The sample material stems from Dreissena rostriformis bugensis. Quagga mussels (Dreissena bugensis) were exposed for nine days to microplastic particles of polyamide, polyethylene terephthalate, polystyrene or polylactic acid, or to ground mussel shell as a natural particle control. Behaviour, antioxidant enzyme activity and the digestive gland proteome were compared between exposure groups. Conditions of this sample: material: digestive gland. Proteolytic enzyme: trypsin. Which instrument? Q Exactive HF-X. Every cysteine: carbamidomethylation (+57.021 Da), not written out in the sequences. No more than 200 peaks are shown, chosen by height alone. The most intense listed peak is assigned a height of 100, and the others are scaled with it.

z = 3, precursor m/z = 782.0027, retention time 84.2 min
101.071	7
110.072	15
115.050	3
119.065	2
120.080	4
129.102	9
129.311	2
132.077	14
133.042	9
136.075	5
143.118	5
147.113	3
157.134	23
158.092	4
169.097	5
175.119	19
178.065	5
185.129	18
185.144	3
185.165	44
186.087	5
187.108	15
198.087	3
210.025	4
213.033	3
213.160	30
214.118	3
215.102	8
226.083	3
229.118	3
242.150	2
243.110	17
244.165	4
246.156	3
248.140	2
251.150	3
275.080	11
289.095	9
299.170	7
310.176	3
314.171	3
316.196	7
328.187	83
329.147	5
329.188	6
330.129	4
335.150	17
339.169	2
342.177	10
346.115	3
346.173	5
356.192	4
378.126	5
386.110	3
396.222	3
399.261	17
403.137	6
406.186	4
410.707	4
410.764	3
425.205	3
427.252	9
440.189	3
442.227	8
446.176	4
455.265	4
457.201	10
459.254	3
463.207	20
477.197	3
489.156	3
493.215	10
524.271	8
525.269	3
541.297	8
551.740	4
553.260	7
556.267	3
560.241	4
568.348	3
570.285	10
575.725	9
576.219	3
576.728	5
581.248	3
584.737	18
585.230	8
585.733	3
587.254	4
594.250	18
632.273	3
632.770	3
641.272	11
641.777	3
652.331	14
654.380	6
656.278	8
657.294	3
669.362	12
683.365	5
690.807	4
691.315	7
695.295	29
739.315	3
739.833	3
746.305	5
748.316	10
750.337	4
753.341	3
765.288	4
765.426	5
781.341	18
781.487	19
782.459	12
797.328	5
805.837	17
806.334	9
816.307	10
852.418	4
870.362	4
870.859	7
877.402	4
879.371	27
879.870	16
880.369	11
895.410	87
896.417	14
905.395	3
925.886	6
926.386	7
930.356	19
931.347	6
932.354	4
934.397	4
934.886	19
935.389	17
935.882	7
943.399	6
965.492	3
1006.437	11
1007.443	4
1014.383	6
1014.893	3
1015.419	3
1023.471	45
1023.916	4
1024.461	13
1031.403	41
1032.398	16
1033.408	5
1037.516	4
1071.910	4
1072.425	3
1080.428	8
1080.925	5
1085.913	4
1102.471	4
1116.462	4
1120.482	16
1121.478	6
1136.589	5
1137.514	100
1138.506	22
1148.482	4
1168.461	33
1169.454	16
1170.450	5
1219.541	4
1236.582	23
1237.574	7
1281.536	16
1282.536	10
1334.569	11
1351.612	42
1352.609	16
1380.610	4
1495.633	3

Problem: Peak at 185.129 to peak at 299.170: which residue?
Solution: It works out to 114.041, which fits asparagine (N) (residue mass 114.043).

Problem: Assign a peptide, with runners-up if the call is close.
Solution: LANCQFDDVLHTNCYSCAR, high

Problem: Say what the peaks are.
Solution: 101.071 (imm(Q)); 110.072 (imm(H)); 120.080 (imm(F)); 133.042 (imm(C(cam))); 136.075 (imm(Y)); 157.134 (a2); 158.092 (y1-NH3); 175.119 (y1); 185.129 (b2); 246.156 (y2); 299.170 (b3); 330.129 (int(DDV)); 346.115 (int(ANC)); 378.126 (int(FDD)); 403.137 (int(NCQ)); 406.186 (y3); 477.197 (int(FDDV)); 493.215 (y4); 575.725 (y9-H2O^2); 576.219 (y9-NH3^2); 584.737 (y9^2); 587.254 (b5); 632.273 (y10-H2O^2); 632.770 (y10-H2O^2+i); 641.272 (y10^2); 641.777 (y10^2+i); 656.278 (y5); 657.294 (b11^2); 690.807 (y11^2); 691.315 (y11^2+i); 739.315 (y12-H2O^2); 748.316 (y12^2); 797.328 (y13-NH3^2); 805.837 (y13^2); 806.334 (y13^2+i); 816.307 (y6); 870.362 (y14-H2O^2); 870.859 (y14-NH3^2); 879.371 (y14^2); 879.870 (y14^2+i); 880.369 (y14^2+2i); 930.356 (y7); 934.397 (y15-H2O^2); 934.886 (y15-NH3^2); 935.389 (y15-NH3^2+i); 943.399 (y15^2); 1014.383 (y8-NH3); 1031.403 (y8); 1032.398 (y8+i); 1033.408 (y8+2i); 1071.910 (y17-NH3^2); 1080.428 (y17^2); 1080.925 (y17^2+i); 1168.461 (y9); 1281.536 (y10); 1282.536 (y10+i); 1380.610 (y11); 1495.633 (y12)
Probable co-eluting peptide: VLDVNQISTMQCR (2+, m/z 782.38): 213.160 (b2); 328.187 (b3); 335.150 (y2); 427.252 (b4); 463.207 (y3); 541.297 (b5); 594.250 (y4); 695.295 (y5); 895.410 (y7); 1023.471 (y8); 1137.514 (y9); 1236.582 (y10); 1351.612 (y11)